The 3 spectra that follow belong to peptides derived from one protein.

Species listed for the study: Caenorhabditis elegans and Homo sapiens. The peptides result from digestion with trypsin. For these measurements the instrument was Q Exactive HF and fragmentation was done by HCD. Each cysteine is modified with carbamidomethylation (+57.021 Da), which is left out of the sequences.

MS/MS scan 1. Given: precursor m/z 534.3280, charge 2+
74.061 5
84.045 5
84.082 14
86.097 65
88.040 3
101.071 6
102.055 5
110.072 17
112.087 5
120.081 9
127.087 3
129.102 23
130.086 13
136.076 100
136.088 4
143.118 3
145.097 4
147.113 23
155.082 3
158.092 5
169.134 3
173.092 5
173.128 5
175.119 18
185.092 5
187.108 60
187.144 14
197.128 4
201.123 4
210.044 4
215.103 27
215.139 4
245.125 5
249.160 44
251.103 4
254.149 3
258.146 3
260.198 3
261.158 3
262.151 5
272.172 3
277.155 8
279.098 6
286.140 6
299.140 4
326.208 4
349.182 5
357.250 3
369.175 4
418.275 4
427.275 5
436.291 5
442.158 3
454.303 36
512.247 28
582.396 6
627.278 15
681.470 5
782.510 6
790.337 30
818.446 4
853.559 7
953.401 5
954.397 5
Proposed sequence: DVATVKPPLK
Reliability: 0.99
What each peak is: immonium T = 74.061; immonium K-NH3 = 84.082; immonium L/I = 86.097; a1 = 88.040; y1-H2O = 129.102; y1-NH3 = 130.086; y1 = 147.113; a2 = 187.108; b2 = 215.103; a3 = 258.146; y2 = 260.198; b3 = 286.140; y3 = 357.250; b4-H2O = 369.175; y8-H2O²⁺ = 418.275; y8²⁺ = 427.275; y4-H2O = 436.291; y4 = 454.303; y5 = 582.396; y6 = 681.470; y7 = 782.510; y8 = 853.559
Probable second peptide in the scan: LYYDYSSR [z=2] - y1 = 175.119; y2 = 262.151; b2 = 277.155; y3 = 349.182; y4 = 512.247; y5 = 627.278; y6 = 790.337; y7 = 953.401

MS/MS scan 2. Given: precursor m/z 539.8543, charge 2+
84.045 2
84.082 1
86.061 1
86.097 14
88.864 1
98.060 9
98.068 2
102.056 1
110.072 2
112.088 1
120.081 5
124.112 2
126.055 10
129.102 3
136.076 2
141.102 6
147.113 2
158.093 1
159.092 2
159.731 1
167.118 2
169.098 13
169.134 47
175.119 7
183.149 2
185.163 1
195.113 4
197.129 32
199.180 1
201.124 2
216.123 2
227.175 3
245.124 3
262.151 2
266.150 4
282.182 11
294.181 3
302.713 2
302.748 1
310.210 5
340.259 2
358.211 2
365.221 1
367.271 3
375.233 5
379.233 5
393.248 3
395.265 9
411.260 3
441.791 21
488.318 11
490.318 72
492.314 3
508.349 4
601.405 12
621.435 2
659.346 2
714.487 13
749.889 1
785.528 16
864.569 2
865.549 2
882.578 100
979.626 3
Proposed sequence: VPPALLLLSR
Reliability: 0.99
What each peak is: immonium L/I = 86.097; immonium R-NH3 = 112.088; internal PA-CO = 141.102; y1-NH3 = 158.093; internal PP-CO = 167.118; internal PA = 169.098; a2 = 169.134; y1 = 175.119; internal PP = 195.113; b2 = 197.129; internal LL-CO = 199.180; internal LS = 201.124; internal LL = 227.175; y2-NH3 = 245.124; y2 = 262.151; internal PPA = 266.150; internal PAL = 282.182; b3 = 294.181; internal LLL = 340.259; y3-NH3 = 358.211; b4 = 365.221; y3 = 375.233; internal PPAL = 379.233; internal PALL = 395.265; y8²⁺ = 441.791; y4 = 488.318; y9²⁺ = 490.318; internal PALLL = 508.349; y5 = 601.405; internal PALLLL = 621.435; y6 = 714.487; y7 = 785.528; y8-H2O = 864.569; y8-NH3 = 865.549; y8 = 882.578; y9 = 979.626

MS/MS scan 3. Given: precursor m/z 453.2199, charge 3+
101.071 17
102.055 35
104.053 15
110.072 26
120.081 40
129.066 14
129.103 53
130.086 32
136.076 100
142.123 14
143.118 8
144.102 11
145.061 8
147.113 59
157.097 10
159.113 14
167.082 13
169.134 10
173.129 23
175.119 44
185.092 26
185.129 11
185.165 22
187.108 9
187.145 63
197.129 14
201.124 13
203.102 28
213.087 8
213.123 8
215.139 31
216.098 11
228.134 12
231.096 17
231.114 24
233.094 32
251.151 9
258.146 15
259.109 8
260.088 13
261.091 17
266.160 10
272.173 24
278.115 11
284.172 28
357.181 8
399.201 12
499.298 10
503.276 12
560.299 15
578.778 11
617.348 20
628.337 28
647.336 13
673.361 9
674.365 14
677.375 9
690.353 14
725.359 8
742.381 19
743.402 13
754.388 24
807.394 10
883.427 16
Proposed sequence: LTEMEGGQIDHK
Reliability: 0.99
What each peak is: immonium Q = 101.071; immonium E = 102.055; immonium M = 104.053; immonium H = 110.072; y1-H2O = 129.103; y1-NH3 = 130.086; y1 = 147.113; a2 = 187.145; b2-H2O = 197.129; b2 = 215.139; y2-H2O = 266.160; y2 = 284.172; y3 = 399.201; y7 = 754.388; y8 = 883.427

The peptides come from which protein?
Mitochondrial proton/calcium exchanger protein (letm-1, Q9XVM0, Caenorhabditis elegans).

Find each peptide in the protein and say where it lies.
DVATVKPPLK (83-92), VPPALLLLSR (351-360), LTEMEGGQIDHK (393-404).

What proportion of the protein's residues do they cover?
Of the 784 residues in the protein, the peptides cover 32, or 4%.